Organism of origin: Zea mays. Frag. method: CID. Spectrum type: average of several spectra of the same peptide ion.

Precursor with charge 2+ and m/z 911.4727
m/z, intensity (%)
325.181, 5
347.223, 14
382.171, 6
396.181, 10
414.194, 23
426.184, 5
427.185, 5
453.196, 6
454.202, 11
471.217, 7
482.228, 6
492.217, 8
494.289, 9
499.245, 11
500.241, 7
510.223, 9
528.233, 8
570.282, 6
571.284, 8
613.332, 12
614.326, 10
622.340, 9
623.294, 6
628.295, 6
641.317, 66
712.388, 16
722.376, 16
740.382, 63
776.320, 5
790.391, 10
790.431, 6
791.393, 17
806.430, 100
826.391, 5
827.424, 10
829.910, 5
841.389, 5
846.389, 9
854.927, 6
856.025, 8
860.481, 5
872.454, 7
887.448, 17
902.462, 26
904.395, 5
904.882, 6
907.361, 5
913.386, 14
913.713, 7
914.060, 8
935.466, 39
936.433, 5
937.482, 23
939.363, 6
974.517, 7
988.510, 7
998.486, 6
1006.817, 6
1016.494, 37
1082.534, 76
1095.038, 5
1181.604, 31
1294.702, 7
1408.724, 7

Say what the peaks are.
347.223 (y_3); 396.181 (b_5-18); 414.194 (b_5); 453.196 (b_6-18); 471.217 (b_6); 494.289 (y_4); 500.241 (a_7); 510.223 (b_7-18); 528.233 (b_7); 622.340 (y_5); 623.294 (b_8-18); 641.317 (b_8); 712.388 (a_9); 722.376 (b_9-18); 740.382 (b_9); 806.430 (y_7); 854.927 (y_17^2); 887.448 (b_10); 902.462 (precursor-18^2); 935.466 (y_8); 998.486 (b_11-18); 1016.494 (b_11); 1082.534 (y_9); 1181.604 (y_10); 1294.702 (y_11); 1408.724 (y_13)

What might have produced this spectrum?
LGAGDGGLVFEPSQFTVK, very strong, 99%

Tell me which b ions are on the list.
b5, b6, b7, b8, b9, b10 and b11.